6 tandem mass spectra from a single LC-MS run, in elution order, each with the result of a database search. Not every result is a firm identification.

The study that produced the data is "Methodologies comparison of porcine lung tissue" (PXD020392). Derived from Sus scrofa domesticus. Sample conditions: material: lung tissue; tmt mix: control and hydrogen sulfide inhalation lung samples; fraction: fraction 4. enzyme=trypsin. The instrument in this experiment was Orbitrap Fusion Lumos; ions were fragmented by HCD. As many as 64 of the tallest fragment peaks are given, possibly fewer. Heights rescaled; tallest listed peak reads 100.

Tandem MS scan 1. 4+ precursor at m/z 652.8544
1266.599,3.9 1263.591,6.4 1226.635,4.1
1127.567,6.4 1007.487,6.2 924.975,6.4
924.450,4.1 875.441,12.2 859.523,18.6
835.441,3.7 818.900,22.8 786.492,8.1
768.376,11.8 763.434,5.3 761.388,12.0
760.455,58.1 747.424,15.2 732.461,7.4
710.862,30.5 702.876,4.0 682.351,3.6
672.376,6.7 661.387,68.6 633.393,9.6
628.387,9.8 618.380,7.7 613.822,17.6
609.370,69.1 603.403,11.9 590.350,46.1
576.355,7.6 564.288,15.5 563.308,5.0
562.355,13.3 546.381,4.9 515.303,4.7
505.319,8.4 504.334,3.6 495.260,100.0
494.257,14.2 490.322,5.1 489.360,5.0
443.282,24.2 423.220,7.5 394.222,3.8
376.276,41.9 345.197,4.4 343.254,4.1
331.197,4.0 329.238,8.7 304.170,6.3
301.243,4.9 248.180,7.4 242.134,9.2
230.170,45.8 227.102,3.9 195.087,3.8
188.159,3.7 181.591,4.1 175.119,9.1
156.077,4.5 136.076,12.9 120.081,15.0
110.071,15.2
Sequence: unknown

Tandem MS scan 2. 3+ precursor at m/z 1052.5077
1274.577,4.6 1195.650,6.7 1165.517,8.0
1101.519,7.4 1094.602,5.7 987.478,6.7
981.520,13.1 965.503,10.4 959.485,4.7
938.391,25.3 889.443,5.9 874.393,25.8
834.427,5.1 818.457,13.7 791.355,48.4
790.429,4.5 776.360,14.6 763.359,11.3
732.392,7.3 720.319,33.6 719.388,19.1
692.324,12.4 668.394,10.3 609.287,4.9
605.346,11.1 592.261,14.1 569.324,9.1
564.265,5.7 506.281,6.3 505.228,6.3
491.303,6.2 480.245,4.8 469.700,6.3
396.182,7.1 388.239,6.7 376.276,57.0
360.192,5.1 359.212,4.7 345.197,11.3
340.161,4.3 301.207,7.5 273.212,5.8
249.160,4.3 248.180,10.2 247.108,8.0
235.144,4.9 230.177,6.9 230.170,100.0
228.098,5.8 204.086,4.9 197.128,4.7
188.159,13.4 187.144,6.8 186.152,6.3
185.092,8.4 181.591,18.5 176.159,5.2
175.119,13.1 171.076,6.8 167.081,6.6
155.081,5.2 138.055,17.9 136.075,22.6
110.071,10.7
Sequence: (tmt)-DC(cam)SQAM(ox)LNGDTTSGLYTIYVNNDK(tmt) via the M+1 peak (very high)
Modifications: a TMT 6/10/11-plex tag on the N-terminus, carbamidomethylation on C2, oxidation on M6 and a TMT 6/10/11-plex tag on K24; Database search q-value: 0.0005; Stretches of unproven order: L7-N8, G9-Y16
Peak annotations:
1274.577,4.6(unassigned) 1195.650,6.7(y8) 1165.517,8.0(b8)
1101.519,7.4(b8-CH4SO) 1094.602,5.7(y7) 987.478,6.7(b7-CH4SO)
981.520,13.1(y6) 965.503,10.4(unassigned) 959.485,4.7(unassigned)
938.391,25.3(b6) 889.443,5.9(unassigned) 874.393,25.8(b6-CH4SO)
834.427,5.1(unassigned) 818.457,13.7(y5) 791.355,48.4(b5)
790.429,4.5(unassigned) 776.360,14.6(unassigned) 763.359,11.3(a5)
732.392,7.3(unassigned) 720.319,33.6(b4) 719.388,19.1(y4)
692.324,12.4(a4) 668.394,10.3(unassigned) 609.287,4.9(unassigned)
605.346,11.1(y3) 592.261,14.1(b3) 569.324,9.1(unassigned)
564.265,5.7(a3) 506.281,6.3(unassigned) 505.228,6.3(b2)
491.303,6.2(y2) 480.245,4.8(unassigned) 469.700,6.3(unassigned)
396.182,7.1(unassigned) 388.239,6.7(unassigned) 376.276,57.0(y1)
360.192,5.1(unassigned) 359.212,4.7(unassigned) 345.197,11.3(b1)
340.161,4.3(unassigned) 301.207,7.5(unassigned) 273.212,5.8(unassigned)
249.160,4.3(unassigned) 248.180,10.2(unassigned) 247.108,8.0(unassigned)
235.144,4.9(unassigned) 230.177,6.9(unassigned) 230.170,100.0(cleaved tag)
228.098,5.8(unassigned) 204.086,4.9(unassigned) 197.128,4.7(unassigned)
188.159,13.4(unassigned) 187.144,6.8(unassigned) 186.152,6.3(unassigned)
185.092,8.4(unassigned) 181.591,18.5(unassigned) 176.159,5.2(unassigned)
175.119,13.1(unassigned) 171.076,6.8(unassigned) 167.081,6.6(unassigned)
155.081,5.2(unassigned) 138.055,17.9(unassigned) 136.075,22.6(imm. Y)
110.071,10.7(unassigned)

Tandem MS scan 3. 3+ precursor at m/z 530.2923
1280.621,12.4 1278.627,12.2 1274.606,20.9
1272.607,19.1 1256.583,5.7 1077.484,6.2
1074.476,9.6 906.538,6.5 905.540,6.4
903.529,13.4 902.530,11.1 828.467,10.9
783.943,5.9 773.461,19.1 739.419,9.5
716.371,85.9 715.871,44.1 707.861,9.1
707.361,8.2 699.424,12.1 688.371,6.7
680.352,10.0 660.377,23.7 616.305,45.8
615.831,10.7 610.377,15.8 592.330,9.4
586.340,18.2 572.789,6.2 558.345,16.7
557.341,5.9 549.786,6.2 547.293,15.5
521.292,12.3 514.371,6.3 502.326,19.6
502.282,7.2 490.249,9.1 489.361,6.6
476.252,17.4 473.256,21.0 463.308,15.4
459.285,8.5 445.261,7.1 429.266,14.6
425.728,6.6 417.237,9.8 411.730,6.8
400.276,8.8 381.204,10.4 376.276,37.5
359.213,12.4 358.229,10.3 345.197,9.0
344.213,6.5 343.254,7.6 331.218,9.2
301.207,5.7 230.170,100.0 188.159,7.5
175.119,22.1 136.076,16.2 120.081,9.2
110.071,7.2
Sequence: (tmt)-ENILEEFSK(tmt) with a sodium ion in place of a proton (+21.982 Da) (unlocalised) (high)
From protein: Heterogeneous nuclear ribonucleoprotein R (HNRNPR, A0A0B8RTL5); Taxon: Sus scrofa
Peak annotations:
1280.621,12.4(unassigned) 1278.627,12.2(unassigned) 1274.606,20.9(unassigned)
1272.607,19.1(unassigned) 1256.583,5.7(unassigned) 1077.484,6.2(unassigned)
1074.476,9.6(unassigned) 906.538,6.5(unassigned) 905.540,6.4(unassigned)
903.529,13.4(unassigned) 902.530,11.1(unassigned) 828.467,10.9(unassigned)
783.943,5.9(unassigned) 773.461,19.1(unassigned) 739.419,9.5(y4)
716.371,85.9(unassigned) 715.871,44.1(unassigned) 707.861,9.1(unassigned)
707.361,8.2(unassigned) 699.424,12.1(b4) 688.371,6.7(unassigned)
680.352,10.0(unassigned) 660.377,23.7(unassigned) 616.305,45.8(unassigned)
615.831,10.7(y8(2+)) 610.377,15.8(y3) 592.330,9.4(unassigned)
586.340,18.2(b3) 572.789,6.2(unassigned) 558.345,16.7(a3)
557.341,5.9(unassigned) 549.786,6.2(unassigned) 547.293,15.5(unassigned)
521.292,12.3(unassigned) 514.371,6.3(unassigned) 502.326,19.6(unassigned)
502.282,7.2(unassigned) 490.249,9.1(unassigned) 489.361,6.6(unassigned)
476.252,17.4(unassigned) 473.256,21.0(b2) 463.308,15.4(y2)
459.285,8.5(unassigned) 445.261,7.1(a2) 429.266,14.6(unassigned)
425.728,6.6(unassigned) 417.237,9.8(unassigned) 411.730,6.8(unassigned)
400.276,8.8(unassigned) 381.204,10.4(unassigned) 376.276,37.5(y1)
359.213,12.4(b1) 358.229,10.3(unassigned) 345.197,9.0(unassigned)
344.213,6.5(unassigned) 343.254,7.6(unassigned) 331.218,9.2(a1)
301.207,5.7(unassigned) 230.170,100.0(cleaved tag) 188.159,7.5(unassigned)
175.119,22.1(unassigned) 136.076,16.2(unassigned) 120.081,9.2(imm. F)
110.071,7.2(unassigned)

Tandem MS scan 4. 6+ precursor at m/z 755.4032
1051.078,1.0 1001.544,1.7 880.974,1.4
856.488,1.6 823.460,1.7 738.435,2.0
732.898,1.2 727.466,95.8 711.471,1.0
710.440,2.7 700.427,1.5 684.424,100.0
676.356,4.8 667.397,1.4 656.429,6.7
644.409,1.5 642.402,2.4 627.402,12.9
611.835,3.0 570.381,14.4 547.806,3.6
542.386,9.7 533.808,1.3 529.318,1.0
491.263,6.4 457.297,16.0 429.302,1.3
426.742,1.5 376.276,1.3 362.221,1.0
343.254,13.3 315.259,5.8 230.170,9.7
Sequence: (tmt)-KLHDEEIQELQAQIQEQHVQIDMDVSK(tmt)PDLTAALR (low) or K(tmt)LHDEEIQELQAQIQEQHVQIDMDVSK(tmt)PDLTAALR (low)
Peak annotations under the best match:
1051.078,1.0(y17(2+)) 1001.544,1.7(y16(2+)) 880.974,1.4(y14(2+))
856.488,1.6(y8) 823.460,1.7(y13(2+)) 738.435,2.0(unassigned)
732.898,1.2(b10(2+)) 727.466,95.8(unassigned) 711.471,1.0(unassigned)
710.440,2.7(unassigned) 700.427,1.5(y11(2+)) 684.424,100.0(unassigned)
676.356,4.8(b9(2+)) 667.397,1.4(unassigned) 656.429,6.7(unassigned)
644.409,1.5(y6) 642.402,2.4(unassigned) 627.402,12.9(unassigned)
611.835,3.0(b8(2+)) 570.381,14.4(unassigned) 547.806,3.6(b7(2+))
542.386,9.7(unassigned) 533.808,1.3(unassigned) 529.318,1.0(unassigned)
491.263,6.4(b6(2+)) 457.297,16.0(unassigned) 429.302,1.3(unassigned)
426.742,1.5(b5(2+)) 376.276,1.3(unassigned) 362.221,1.0(b4(2+))
343.254,13.3(unassigned) 315.259,5.8(unassigned) 230.170,9.7(cleaved tag)

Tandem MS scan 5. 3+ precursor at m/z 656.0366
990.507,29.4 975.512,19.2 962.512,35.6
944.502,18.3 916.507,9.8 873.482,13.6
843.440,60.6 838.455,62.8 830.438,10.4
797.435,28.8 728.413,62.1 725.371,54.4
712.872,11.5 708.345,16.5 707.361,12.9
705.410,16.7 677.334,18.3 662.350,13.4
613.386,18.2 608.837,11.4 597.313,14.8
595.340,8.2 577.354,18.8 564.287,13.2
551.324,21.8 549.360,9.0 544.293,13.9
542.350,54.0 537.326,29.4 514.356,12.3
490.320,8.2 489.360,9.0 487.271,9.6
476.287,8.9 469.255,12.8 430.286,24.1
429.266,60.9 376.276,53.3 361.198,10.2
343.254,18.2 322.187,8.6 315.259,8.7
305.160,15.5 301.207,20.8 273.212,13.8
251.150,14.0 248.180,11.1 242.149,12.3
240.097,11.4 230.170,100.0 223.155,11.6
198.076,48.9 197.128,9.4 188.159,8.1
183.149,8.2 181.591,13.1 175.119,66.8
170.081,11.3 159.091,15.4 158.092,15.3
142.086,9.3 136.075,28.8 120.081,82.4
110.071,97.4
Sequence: (tmt)-LSFQHDPETS(-h2o)VLILR (very low) or (tmt)-LSFQHDPET(-h2o)SVLILR (very low) or (tmt)-LSFQHD(-h2o)PETSVLILR (very low)
Peak annotations under the best match:
990.507,29.4(unassigned) 975.512,19.2(unassigned) 962.512,35.6(unassigned)
944.502,18.3(unassigned) 916.507,9.8(unassigned) 873.482,13.6(unassigned)
843.440,60.6(unassigned) 838.455,62.8(unassigned) 830.438,10.4(unassigned)
797.435,28.8(unassigned) 728.413,62.1(unassigned) 725.371,54.4(unassigned)
712.872,11.5(unassigned) 708.345,16.5(unassigned) 707.361,12.9(unassigned)
705.410,16.7(b4) 677.334,18.3(b10(2+)) 662.350,13.4(unassigned)
613.386,18.2(unassigned) 608.837,11.4(unassigned) 597.313,14.8(unassigned)
595.340,8.2(unassigned) 577.354,18.8(b3) 564.287,13.2(unassigned)
551.324,21.8(unassigned) 549.360,9.0(a3) 544.293,13.9(unassigned)
542.350,54.0(unassigned) 537.326,29.4(unassigned) 514.356,12.3(unassigned)
490.320,8.2(unassigned) 489.360,9.0(unassigned) 487.271,9.6(unassigned)
476.287,8.9(unassigned) 469.255,12.8(unassigned) 430.286,24.1(b2)
429.266,60.9(unassigned) 376.276,53.3(unassigned) 361.198,10.2(unassigned)
343.254,18.2(b1) 322.187,8.6(unassigned) 315.259,8.7(a1)
305.160,15.5(unassigned) 301.207,20.8(unassigned) 273.212,13.8(unassigned)
251.150,14.0(unassigned) 248.180,11.1(unassigned) 242.149,12.3(unassigned)
240.097,11.4(unassigned) 230.170,100.0(cleaved tag) 223.155,11.6(unassigned)
198.076,48.9(unassigned) 197.128,9.4(unassigned) 188.159,8.1(unassigned)
183.149,8.2(unassigned) 181.591,13.1(unassigned) 175.119,66.8(y1)
170.081,11.3(unassigned) 159.091,15.4(unassigned) 158.092,15.3(y1-NH3)
142.086,9.3(unassigned) 136.075,28.8(unassigned) 120.081,82.4(imm. F)
110.071,97.4(imm. H)

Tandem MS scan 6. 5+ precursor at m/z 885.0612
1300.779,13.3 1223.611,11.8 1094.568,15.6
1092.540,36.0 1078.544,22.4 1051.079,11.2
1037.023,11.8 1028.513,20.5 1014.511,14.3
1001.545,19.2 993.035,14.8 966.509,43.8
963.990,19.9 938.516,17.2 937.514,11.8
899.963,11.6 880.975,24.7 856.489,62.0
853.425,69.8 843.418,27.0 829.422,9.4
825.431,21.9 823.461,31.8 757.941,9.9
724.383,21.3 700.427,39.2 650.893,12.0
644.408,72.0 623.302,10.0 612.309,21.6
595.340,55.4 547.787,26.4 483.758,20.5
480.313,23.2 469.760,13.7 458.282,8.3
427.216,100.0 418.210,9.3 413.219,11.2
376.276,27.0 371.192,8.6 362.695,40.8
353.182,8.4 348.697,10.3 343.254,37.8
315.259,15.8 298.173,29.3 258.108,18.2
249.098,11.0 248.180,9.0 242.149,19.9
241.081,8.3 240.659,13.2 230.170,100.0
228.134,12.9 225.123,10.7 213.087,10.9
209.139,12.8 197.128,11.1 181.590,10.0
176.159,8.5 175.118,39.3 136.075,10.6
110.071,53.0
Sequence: (tmt)-LHDEEIQELQAQIQEQHVQIDMDVSK(tmt)PDLTAALR with a sodium ion in place of a proton (+21.982 Da) (unlocalised) (high)
Peak annotations:
1300.779,13.3(y10) 1223.611,11.8(unassigned) 1094.568,15.6(b7)
1092.540,36.0(b16(2+)) 1078.544,22.4(unassigned) 1051.079,11.2(y17(2+))
1037.023,11.8(unassigned) 1028.513,20.5(b15(2+)) 1014.511,14.3(unassigned)
1001.545,19.2(y16(2+)) 993.035,14.8(y16-NH3(2+)) 966.509,43.8(b6)
963.990,19.9(b14(2+)) 938.516,17.2(a6) 937.514,11.8(y15(2+))
899.963,11.6(b13(2+)) 880.975,24.7(y14(2+)) 856.489,62.0(y8)
853.425,69.8(b5) 843.418,27.0(b12(2+)) 829.422,9.4(unassigned)
825.431,21.9(a5) 823.461,31.8(y13(2+)) 757.941,9.9(y12(2+))
724.383,21.3(b4) 700.427,39.2(y11(2+)) 650.893,12.0(y10(2+))
644.408,72.0(y6) 623.302,10.0(b8(2+)) 612.309,21.6(unassigned)
595.340,55.4(b3) 547.787,26.4(b7(2+)) 483.758,20.5(b6(2+))
480.313,23.2(b2) 469.760,13.7(unassigned) 458.282,8.3(unassigned)
427.216,100.0(b5(2+)) 418.210,9.3(b5-H2O(2+)) 413.219,11.2(unassigned)
376.276,27.0(unassigned) 371.192,8.6(int EIQ) 362.695,40.8(b4(2+))
353.182,8.4(int EIQ-H2O) 348.697,10.3(unassigned) 343.254,37.8(b1)
315.259,15.8(a1) 298.173,29.3(b3(2+)) 258.108,18.2(int QE)
249.098,11.0(unassigned) 248.180,9.0(unassigned) 242.149,19.9(int IQ)
241.081,8.3(unassigned) 240.659,13.2(b2(2+)) 230.170,100.0(cleaved tag)
228.134,12.9(int VQ) 225.123,10.7(unassigned) 213.087,10.9(int PD)
209.139,12.8(unassigned) 197.128,11.1(unassigned) 181.590,10.0(unassigned)
176.159,8.5(unassigned) 175.118,39.3(y1) 136.075,10.6(unassigned)
110.071,53.0(imm. H)